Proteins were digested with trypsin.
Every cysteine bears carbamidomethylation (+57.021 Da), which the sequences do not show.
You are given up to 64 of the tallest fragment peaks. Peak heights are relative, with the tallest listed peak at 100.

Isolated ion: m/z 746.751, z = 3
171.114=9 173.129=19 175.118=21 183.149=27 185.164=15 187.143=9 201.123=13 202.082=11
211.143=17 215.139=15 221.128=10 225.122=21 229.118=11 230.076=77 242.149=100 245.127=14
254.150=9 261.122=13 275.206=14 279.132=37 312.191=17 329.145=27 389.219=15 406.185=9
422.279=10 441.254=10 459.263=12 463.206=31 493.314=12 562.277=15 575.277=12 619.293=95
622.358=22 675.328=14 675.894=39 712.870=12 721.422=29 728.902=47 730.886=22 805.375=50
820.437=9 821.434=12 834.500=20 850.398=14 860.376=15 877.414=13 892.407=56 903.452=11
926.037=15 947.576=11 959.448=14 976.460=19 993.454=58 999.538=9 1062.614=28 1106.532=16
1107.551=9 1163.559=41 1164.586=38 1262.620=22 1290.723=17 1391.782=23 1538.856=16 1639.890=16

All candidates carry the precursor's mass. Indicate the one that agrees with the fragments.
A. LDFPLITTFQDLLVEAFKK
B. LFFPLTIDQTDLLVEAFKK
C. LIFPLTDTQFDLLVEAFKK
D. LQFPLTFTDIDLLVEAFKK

D.

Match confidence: high
Peak identities: b2 242.149 | y6 721.422 | y9 1062.614 | y12 1391.782 | y5 622.358 | b2-NH3 225.122 | y7 834.500 | y11 1290.723 | int(PLT) 312.191 | y14 1639.890 | y13 1538.856 | b3 389.219 | int(PLTFTD) 675.328 | y2 275.206 | y4 493.314 | int(FPLT) 459.263 | y8 947.576 | y3 422.279 | y14++ 820.437
Likely co-fragmented peptide: DNVANTYVVVGITSWGVGCAR (3+, m/z 746.70): y1 175.118 | b2 230.076 | b3 329.145 | y3 406.185 | y4 463.206 | y5 562.277 | y6 619.293 | y7 805.375 | y8 892.407 | y9 993.454 | y10 1106.532 | y11 1163.559 | y12 1262.620